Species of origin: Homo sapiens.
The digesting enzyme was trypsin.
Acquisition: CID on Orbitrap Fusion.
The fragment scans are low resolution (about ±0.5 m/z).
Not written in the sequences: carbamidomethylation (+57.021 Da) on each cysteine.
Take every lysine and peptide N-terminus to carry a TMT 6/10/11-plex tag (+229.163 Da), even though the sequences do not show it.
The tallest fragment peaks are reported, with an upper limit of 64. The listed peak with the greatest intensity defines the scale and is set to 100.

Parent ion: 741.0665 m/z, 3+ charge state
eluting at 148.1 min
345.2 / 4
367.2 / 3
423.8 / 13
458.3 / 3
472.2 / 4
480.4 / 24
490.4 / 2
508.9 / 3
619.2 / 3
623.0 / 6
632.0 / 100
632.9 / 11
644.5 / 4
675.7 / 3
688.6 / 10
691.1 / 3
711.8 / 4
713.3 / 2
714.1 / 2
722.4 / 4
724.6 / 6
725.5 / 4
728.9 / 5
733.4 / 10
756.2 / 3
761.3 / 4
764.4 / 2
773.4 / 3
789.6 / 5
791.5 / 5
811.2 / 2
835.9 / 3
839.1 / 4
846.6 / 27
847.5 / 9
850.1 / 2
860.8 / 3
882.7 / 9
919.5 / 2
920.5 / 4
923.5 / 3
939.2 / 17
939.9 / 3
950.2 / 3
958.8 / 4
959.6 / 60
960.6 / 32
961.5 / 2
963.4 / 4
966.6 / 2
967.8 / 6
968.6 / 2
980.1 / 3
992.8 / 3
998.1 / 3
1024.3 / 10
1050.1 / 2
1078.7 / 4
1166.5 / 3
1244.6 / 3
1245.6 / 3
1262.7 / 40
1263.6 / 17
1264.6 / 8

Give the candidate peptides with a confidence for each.
FIENLLPSDGDFWIGLR 99%

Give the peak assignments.
632.0 (y11(2+)); 959.6 (b6); 1262.7 (y11); 960.6 (b6 13C); 846.6 (b5); 480.4 (b6(2+)); 1263.6 (y11 13C); 939.2 (b14(2+)); 423.8 (b5(2+)); 1024.3 (b16(2+)); 688.6 (y12(2+)); 733.4 (b4); 882.7 (b13(2+)); 847.5 (b5 13C); 791.5 (y6); 789.6 (b12(2+)); 345.2 (y3); 1078.7 (y9); 644.5 (y5); 458.3 (y4); 490.4 (b2)